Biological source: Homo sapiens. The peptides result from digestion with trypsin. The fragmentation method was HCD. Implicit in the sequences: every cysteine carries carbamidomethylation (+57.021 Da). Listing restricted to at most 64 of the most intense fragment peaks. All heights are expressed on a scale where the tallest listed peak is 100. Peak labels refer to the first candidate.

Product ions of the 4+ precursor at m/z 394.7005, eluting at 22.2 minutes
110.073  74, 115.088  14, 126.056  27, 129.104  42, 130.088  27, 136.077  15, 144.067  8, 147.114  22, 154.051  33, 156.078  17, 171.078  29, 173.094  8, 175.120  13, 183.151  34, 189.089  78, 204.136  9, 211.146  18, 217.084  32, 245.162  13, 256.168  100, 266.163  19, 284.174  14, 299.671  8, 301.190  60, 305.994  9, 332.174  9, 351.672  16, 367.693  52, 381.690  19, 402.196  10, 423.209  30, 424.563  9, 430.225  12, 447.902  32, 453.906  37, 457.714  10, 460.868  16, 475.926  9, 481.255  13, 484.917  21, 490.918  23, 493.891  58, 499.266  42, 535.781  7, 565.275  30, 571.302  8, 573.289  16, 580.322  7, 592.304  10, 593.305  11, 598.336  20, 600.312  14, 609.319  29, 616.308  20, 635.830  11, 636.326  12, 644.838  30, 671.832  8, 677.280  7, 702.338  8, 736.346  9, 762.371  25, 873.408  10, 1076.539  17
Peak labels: y1 +K 147.114; y2 +H 284.174; y4 +SQ 499.266; y5 +V 598.336; y5^2 299.671; y9^2 609.319; y10^2 +A 644.838; y10^3 430.225; y11^3 +A 453.906; b2 +SE 217.084; y1-H2O 129.104; y1-NH3 130.088; y2-H2O 266.163; y4-H2O 481.255; y5-H2O 580.322; y9-H2O^2 600.312; y10-H2O^2 635.830; y10-NH3^2 636.326; a2 189.089; imm(H) 110.073; imm(Y) 136.077
Proposed peptide: SEAAYRYHVSQHK
Probability correct: 99%
Modifications: none
Precursor mass error: +8.8 ppm
Bond coverage: 7 of 12
Source protein: Zinc finger and BTB domain-containing protein 39 (ZBTB39, O15060)
Protein positions: 549-561
Protein's organism: Homo sapiens
Measured neutral mass: 1574.773 Da